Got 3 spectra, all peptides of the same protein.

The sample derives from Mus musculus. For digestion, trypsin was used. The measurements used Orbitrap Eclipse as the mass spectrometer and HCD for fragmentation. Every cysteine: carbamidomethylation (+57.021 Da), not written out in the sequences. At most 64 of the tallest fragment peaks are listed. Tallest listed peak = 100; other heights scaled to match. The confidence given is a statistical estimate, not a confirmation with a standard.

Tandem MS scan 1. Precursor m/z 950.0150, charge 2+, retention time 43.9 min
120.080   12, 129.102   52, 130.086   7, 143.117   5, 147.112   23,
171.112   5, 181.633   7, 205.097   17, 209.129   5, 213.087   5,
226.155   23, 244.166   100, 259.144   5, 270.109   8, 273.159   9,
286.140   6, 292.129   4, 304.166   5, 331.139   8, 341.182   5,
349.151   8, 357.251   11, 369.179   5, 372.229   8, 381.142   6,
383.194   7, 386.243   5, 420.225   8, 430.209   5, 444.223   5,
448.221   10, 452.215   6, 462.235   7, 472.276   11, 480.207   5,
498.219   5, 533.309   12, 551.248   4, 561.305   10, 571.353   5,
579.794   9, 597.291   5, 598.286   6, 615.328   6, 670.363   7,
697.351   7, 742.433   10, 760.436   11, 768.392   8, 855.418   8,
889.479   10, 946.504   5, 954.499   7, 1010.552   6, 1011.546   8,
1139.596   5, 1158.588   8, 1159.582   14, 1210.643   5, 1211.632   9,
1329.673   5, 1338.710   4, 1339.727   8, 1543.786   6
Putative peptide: FGVSGIKAEGPDVAVDLPK (99%)
What each peak is:
147.112: y1
244.166: y2
357.251: y3
472.276: y4
571.353: y5
1010.552: y10
1139.596: y11
1210.643: y12
1338.710: y13
205.097: b2
304.166: b3
448.221: b5
561.305: b6
760.436: b8
889.479: b9
946.504: b10
1158.588: b12
579.794: b12++
129.102: y1-H2O
130.086: y1-NH3
226.155: y2-H2O
430.209: b5-H2O
742.433: b8-H2O
420.225: a5
533.309: a6
143.117: internal GI-CO
171.112: internal GI
213.087: internal PD
270.109: internal GPD
286.140: internal DVA
369.179: internal GPDV
383.194: internal PDVA
386.243: internal SGIK
597.291: internal PDVAVD
120.080: immonium F

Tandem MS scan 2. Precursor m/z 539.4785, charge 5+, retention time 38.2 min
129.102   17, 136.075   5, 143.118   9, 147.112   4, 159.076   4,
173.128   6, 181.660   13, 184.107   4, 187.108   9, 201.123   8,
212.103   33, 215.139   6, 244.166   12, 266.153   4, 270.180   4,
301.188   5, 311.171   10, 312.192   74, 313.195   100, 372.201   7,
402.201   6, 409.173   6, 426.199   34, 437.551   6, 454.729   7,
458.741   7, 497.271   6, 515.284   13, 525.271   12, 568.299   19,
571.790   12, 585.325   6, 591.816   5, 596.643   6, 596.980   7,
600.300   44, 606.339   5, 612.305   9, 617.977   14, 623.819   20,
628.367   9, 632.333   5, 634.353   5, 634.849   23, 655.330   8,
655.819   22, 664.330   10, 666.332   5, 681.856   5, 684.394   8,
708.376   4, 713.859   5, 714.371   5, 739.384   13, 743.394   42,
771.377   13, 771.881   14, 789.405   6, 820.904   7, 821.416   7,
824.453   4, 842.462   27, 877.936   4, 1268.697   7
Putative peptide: SAKLDIDVPNVDVQGPELHM(+15.99)KM(+15.99)PK (99%)
What each peak is:
147.112: y1
244.166: y2
666.332: y5
402.201: y6++
458.741: y7++
571.790: y9++
600.300: y10++
664.330: y11++
713.859: y12++
771.377: y13++
820.904: y14++
877.936: y15++
617.977: y16+++
159.076: b2
515.284: b5
628.367: b6
743.394: b7
372.201: b7++
842.462: b8
129.102: y1-H2O
632.333: y11-CH4SO++
655.330: y11-H2O++
655.819: y11-NH3++
497.271: b5-H2O
824.453: b8-H2O
568.299: b11-NH3++
739.384: b14-NH3++
311.171: internal VPN
426.199: internal DVPN
525.271: internal PNVDV
771.881: y13++ M+1

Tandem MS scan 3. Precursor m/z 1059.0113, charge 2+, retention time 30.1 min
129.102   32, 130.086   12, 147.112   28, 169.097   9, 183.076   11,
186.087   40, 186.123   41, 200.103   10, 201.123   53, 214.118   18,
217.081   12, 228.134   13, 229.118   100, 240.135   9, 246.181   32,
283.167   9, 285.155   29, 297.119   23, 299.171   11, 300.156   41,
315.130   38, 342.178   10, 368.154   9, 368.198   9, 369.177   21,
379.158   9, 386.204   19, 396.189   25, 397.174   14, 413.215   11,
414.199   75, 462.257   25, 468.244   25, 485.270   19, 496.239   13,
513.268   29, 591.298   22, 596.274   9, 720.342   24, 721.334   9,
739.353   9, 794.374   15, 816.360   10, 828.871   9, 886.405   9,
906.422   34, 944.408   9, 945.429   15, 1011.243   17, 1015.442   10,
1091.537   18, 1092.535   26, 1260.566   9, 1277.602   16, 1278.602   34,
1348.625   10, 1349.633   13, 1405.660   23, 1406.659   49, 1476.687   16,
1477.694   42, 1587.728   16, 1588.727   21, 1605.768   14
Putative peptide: VEANVQAGAGEGKWEESEVK (99%)
What each peak is:
147.112: y1
246.181: y2
462.257: y4
591.298: y5
720.342: y6
906.422: y7
1091.537: y9
1277.602: y11
1405.660: y13
1476.687: y14
229.118: b2
300.156: b3
414.199: b4
513.268: b5
129.102: y1-H2O
130.086: y1-NH3
1260.566: y11-NH3
1587.728: y15-NH3
794.374: y15-NH3++
396.189: b4-H2O
397.174: b4-NH3
496.239: b5-NH3
201.123: a2
386.204: a4
485.270: a5
186.087: internal AN
186.123: internal GK
200.103: internal QA
214.118: internal NV
217.081: internal ES
228.134: internal VQ
285.155: internal ANV
297.119: internal EAN-H2O
299.171: internal VQA
315.130: internal EAN
342.178: internal NVQ
413.215: internal ANVQ
1588.727: y15-NH3 M+1

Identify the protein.
AHNAK nucleoprotein (Ahnak, E9Q616).